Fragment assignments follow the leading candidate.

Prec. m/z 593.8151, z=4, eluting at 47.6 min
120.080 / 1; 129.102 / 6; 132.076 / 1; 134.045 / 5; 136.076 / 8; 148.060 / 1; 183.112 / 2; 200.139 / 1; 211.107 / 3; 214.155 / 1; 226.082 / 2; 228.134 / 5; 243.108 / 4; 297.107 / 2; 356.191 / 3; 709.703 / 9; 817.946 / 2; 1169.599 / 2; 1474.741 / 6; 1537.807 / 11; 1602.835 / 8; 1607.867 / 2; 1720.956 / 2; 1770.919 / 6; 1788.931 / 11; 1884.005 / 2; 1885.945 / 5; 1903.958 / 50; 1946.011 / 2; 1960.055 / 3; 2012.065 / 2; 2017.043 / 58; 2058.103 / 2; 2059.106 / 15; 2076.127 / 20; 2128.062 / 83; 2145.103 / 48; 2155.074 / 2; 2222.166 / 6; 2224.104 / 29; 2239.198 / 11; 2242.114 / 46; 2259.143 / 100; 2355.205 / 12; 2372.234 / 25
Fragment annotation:
  134.05 y1 +D
  297.11 y2 +Y
  1474.74 y12
  1602.84 y13 +K
  1788.93 y15 +SV
  1903.96 y16 +D
  2017.04 y17 +I
  2145.10 y18 +Q
  2259.14 y19 +N
  228.13 b2 +LN
  356.19 b3 +Q
  2076.13 b18
  2239.20 b19 +Y
  1770.92 y15-H2O
  1885.95 y16-H2O
  2128.06 y18-NH3
  2242.11 y19-NH3
  211.11 b2-NH3
  2058.10 b18-H2O
  2059.11 b18-NH3
  2222.17 b19-NH3
  200.14 a2
  2372.23 precursor
  243.11 internal NQ
  136.08 imm. Y
Call: LNQIDSVKVWPRRPTGEVYD
Reliability: strong, 90%
Also possible: n/a
Molecular formula: C106H166N30O32
Monoisotopic mass: 2371.2284 Da
Error: +1.2 ppm
Matched intensity: 85%
Cleavages seen: 9 of 19
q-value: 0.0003
Source protein: Alpha-2-HS-glycoprotein (AHSG, P12763)
Position in protein: 60-79
Neutral mass: 2371.231 Da
Order taken from the database: S6-V7, V9-V18

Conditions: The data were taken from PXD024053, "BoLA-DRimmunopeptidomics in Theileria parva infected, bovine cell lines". The origin of the sample is Bos taurus. Undigested sample; no protease applied.